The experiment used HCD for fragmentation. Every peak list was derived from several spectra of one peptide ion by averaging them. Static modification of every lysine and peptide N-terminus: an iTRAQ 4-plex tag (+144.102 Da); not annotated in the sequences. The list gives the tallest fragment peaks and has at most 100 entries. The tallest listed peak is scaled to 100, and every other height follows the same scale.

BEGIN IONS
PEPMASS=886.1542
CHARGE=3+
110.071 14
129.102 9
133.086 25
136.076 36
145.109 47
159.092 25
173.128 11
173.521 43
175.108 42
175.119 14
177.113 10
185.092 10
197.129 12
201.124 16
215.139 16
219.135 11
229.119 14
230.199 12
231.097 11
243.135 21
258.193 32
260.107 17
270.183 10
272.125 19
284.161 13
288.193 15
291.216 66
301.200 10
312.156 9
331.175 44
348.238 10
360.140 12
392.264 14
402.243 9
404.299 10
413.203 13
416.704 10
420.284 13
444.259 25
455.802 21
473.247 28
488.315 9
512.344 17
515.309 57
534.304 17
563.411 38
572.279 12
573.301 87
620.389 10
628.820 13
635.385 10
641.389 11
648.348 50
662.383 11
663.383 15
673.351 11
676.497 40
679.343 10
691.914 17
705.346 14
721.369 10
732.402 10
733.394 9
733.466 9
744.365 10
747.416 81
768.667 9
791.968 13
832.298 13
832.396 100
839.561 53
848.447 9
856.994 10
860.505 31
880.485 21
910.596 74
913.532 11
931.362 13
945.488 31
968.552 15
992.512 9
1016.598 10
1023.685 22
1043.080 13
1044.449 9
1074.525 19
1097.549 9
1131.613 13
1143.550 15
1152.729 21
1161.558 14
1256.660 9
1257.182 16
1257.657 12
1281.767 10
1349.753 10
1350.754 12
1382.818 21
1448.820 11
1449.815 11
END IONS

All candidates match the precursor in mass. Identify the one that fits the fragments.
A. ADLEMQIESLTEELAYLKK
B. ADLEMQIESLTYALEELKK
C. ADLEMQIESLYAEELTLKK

The answer is ADLEMQIESLTEELAYLKK, option A. Matched ions (b and y): 22 for A, 15 for B and 13 for C.

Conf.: very strong
Interpreted peaks: 832.396 b6 | 573.301 b4 | 910.596 y5 | 291.216 y1 | 839.561 y4 | 145.109 whole tag | 331.175 b2 | 676.497 y3 | 563.411 y2 | 136.076 immonium Y | 945.488 b7 | 444.259 b3 | 1023.685 y6 | 1382.818 y9 | 455.802 y5 2+ | 1152.729 y7 | 243.135 int(LE) | 880.485 precursor-NH3 3+ | 1074.525 b8 | 260.107 int(MQ) | 691.914 y9 2+ | 512.344 y6 2+ | 201.124 int(SL) | 215.139 int(LT) | 1143.550 b9-H2O | 968.552 y14-NH3 2+ | 1161.558 b9 | 229.119 int(DL) | 420.284 y4 2+ | 791.968 y11 2+ | 360.140 int(TEE) | 197.129 int(LT-H2O) | 641.389 y8 2+ | 231.097 int(TE) | 173.128 int(SL-CO) | 1281.767 y8 | 620.389 int(AYLK)